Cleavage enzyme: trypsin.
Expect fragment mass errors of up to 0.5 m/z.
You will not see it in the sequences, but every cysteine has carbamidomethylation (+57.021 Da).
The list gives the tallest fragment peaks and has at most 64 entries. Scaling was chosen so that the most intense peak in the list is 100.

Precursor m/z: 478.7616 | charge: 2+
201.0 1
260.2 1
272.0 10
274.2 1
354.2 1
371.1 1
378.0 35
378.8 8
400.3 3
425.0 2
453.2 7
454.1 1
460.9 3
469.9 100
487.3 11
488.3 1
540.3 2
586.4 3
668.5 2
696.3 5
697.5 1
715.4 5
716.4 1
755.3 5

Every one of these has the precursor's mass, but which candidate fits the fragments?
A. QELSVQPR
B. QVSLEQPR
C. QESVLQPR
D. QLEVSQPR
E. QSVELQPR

Candidate D: QLEVSQPR.

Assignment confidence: 99%
Assignments: 272.0 = y2, 400.3 = y3, 453.2 = b4-NH3, 454.1 = b4-NH3 13C, 469.9 = p-H2O++, 487.3 = y4, 488.3 = y4 13C, 540.3 = b5-NH3, 586.4 = y5, 715.4 = y6, 716.4 = y6 13C